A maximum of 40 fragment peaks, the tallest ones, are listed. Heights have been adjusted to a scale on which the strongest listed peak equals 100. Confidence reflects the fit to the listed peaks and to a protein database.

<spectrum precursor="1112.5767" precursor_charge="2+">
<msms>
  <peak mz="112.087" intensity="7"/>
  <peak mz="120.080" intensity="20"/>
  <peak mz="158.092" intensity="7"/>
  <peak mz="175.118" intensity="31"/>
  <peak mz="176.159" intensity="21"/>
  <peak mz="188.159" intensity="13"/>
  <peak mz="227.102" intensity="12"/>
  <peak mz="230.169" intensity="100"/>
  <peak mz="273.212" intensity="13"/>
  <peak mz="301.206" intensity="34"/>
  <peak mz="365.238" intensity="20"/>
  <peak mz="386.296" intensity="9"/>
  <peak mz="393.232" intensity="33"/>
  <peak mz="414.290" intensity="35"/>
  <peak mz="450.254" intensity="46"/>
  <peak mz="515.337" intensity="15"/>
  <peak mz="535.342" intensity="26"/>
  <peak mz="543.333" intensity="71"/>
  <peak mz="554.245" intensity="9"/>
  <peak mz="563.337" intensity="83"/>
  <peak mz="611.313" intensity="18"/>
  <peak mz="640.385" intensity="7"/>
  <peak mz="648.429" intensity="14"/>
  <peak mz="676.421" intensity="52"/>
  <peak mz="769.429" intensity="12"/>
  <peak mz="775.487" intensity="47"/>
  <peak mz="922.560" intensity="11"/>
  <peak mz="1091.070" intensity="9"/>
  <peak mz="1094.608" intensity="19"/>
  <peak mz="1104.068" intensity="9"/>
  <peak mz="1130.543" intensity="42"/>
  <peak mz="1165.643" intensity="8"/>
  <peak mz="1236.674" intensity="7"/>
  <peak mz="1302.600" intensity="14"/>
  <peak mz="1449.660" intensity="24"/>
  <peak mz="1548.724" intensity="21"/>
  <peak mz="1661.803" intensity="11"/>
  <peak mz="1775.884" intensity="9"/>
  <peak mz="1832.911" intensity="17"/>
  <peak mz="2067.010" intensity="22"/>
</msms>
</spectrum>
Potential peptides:
#1 [TMT6plex]-YGLIVFGDAAFTETTFSR: firm
Elemental formula: C101[13C]4H155N22[15N]O30
Precursor error: -1.2 ppm
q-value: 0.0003
Fragment assignments:
| m/z | ion |
|---|---|
| 112.087 | imm R-NH3 |
| 120.080 | imm F |
| 158.092 | y1-NH3 |
| 175.118 | y1 |
| 230.169 | cleaved tag |
| 365.238 | a1 |
| 393.232 | b1 |
| 450.254 | b2 |
| 535.342 | a3 |
| 563.337 | b3 |
| 611.313 | y5 |
| 648.429 | a4 |
| 676.421 | b4 |
| 775.487 | b5 |
| 922.560 | b6 |
| 1094.608 | b8 |
| 1104.068 | p-NH3 2+ |
| 1130.543 | y10 |
| 1165.643 | b9 |
| 1236.674 | b10 |
| 1302.600 | y12 |
| 1449.660 | y13 |
| 1548.724 | y14 |
| 1661.803 | y15 |

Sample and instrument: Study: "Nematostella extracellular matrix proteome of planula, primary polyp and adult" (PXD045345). Biological source: Nematostella vectensis. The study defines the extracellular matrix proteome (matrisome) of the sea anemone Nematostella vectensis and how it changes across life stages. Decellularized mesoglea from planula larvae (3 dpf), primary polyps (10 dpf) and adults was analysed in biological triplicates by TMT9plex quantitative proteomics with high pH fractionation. Experimental condition: material: decellularized mesoglea (extracellular matrix). Proteolysis was carried out with trypsin. Instrument for these spectra: Q Exactive.